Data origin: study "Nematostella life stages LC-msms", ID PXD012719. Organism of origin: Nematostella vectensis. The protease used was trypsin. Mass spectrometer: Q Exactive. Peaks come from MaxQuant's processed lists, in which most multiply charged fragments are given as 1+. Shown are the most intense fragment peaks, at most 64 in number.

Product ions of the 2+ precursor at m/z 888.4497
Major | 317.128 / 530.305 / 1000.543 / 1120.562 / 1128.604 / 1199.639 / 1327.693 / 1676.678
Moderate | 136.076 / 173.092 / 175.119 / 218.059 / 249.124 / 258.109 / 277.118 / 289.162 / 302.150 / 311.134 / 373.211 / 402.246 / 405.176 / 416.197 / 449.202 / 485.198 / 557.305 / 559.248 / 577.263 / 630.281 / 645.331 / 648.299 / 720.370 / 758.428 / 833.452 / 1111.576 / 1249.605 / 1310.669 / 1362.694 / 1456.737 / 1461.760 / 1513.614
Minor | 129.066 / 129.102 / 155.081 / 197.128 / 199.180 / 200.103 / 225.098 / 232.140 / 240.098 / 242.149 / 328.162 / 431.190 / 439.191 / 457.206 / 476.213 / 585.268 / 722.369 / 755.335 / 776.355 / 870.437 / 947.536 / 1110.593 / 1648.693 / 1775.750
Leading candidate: ATFEQAQIELDQLNR
Conf.: high
Modifications: none
Precursor mass error: -0.1 ppm
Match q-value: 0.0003
Precursor neutral mass: 1774.885 Da
Fragment ions: y1 175.119; y2 289.162; y3 402.246; y4 530.305; y5 645.331; y8 1000.543; y9 1128.604; y10 1199.639; y11 1327.693; y12 1456.737; b2 173.092; b4 449.202; b5 577.263; b6 648.299; b7 776.355; y7-17 870.437; y9-18 1110.593; y9-17 1111.576; y11-17 1310.669; b2-18 155.081; b3-18 302.150; b4-18 431.190; b5-18 559.248; b6-18 630.281; internal-QA 200.103; internal-EQ-18 240.098; internal-QI 242.149; internal-TF 249.124; internal-EQ 258.109; internal-FE 277.118; internal-QAQ 328.162; internal-FEQ 405.176; internal-EQAQ 457.206; internal-FEQA 476.213